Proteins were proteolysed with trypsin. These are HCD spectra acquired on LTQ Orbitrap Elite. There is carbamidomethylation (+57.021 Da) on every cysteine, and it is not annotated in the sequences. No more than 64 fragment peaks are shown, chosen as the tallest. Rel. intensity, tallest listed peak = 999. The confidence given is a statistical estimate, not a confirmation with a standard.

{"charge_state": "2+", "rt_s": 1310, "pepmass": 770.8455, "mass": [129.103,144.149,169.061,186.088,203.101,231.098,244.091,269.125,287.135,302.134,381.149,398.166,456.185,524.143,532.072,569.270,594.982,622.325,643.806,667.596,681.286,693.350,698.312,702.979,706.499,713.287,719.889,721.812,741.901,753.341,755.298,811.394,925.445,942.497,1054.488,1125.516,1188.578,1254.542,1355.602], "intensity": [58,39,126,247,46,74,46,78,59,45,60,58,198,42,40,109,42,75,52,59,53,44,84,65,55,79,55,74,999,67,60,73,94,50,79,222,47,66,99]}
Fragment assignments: 186.088 (b2); 1125.516 (y10); 456.185 (y4); 169.061 (b2-NH3); 569.270 (y5); 1355.602 (y12); 925.445 (y8); 698.312 (y6); 713.287 (b7-NH3); 1054.488 (y9); 269.125 (b3-H2O); 231.098 (int. TE); 811.394 (y7); 1254.542 (y11); 287.135 (b3); 398.166 (b4-H2O); 681.286 (y6-NH3); 244.091 (int. EN); 203.101 (int. TE-CO); 302.134 (int. TEA)
Candidate peptides:
  GQTEAENLELHNEG, probability 99%
PTMs: none; Formula: C62H97N19O27; Intensity explained: 49%; Cleavages seen: 9 of 13; Neutral mass: 1539.676 Da; Order not fixed by the main ion series: G1-Q2, H11-G14